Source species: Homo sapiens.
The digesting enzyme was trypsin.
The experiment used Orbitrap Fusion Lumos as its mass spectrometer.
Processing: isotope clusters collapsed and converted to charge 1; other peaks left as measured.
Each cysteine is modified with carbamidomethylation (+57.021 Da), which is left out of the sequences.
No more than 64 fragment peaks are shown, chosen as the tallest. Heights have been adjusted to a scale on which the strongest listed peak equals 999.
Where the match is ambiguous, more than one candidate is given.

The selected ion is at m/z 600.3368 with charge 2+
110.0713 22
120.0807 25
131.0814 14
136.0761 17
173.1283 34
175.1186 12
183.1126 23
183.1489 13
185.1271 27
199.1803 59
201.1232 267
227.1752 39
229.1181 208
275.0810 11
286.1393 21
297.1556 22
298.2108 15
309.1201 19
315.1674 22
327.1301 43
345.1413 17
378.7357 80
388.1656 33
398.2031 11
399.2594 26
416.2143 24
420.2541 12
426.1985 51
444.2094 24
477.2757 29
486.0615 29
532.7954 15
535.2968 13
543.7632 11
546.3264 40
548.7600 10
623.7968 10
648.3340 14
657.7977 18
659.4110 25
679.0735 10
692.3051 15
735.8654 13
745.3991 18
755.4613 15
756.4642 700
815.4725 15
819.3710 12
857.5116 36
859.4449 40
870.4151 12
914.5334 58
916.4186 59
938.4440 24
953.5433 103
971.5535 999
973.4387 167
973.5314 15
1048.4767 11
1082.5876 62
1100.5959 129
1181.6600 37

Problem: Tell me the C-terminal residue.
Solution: R, that is, arginine.

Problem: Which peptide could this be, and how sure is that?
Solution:
  VEGGTPLFTLR(+10.01) - very high, 99%

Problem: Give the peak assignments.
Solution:
120.08  immonium F
185.13  y1
201.12  a2
229.12  b2
286.14  b3
298.21  y2
345.14  int. EGGT
378.74  y6²⁺
399.26  y3
416.21  a5
420.25  y7-H2O²⁺
426.20  b5-H2O
444.21  b5
477.28  y9-H2O²⁺
546.33  y4
659.41  y5
756.46  y6
857.51  y7
914.53  y8
953.54  y9-H2O
971.55  y9
1082.59  y10-H2O
1100.60  y10

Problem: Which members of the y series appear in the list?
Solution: y1, y2, y3, y4, y5, y6, y7, y8, y9 and y10.

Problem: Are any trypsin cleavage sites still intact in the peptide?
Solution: No.

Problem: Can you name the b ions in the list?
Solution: b2, b3 and b5.